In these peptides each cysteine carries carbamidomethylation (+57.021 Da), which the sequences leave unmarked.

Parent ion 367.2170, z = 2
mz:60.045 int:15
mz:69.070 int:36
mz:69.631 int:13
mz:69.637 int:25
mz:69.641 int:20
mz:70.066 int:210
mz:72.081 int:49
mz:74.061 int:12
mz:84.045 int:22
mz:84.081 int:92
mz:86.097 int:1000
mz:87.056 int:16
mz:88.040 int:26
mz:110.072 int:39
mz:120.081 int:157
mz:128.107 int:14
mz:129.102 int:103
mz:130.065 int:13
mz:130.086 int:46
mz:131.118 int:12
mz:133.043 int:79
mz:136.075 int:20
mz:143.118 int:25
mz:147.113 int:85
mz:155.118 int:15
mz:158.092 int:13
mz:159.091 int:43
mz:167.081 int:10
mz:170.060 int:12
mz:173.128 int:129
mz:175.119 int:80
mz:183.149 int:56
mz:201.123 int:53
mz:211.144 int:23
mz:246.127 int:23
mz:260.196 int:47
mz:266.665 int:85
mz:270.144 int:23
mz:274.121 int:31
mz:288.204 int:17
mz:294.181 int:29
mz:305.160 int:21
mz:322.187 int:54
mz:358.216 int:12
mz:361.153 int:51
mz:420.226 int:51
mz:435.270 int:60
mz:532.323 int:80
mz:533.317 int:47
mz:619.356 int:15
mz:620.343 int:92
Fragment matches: [(147.113, "y_1"), (260.196, "y_2"), (533.317, "y_5"), (201.123, "b_2"), (129.102, "y_1-18"), (130.086, "y_1-17"), (60.045, "a_1"), (173.128, "a_2"), (358.216, "prec-18^2+"), (274.121, "int. MAA"), (84.081, "imm K-17"), (86.097, "imm L/I")]
Putative peptide: SIMAALK (80%)
Neutral mass: 732.419 Da

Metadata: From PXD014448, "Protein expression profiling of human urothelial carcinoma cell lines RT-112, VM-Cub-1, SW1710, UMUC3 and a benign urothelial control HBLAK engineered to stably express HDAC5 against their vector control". The sample under study is from Homo sapiens. The peptides result from digestion with trypsin. The instrument was Q Exactive, and the fragmentation method was HCD.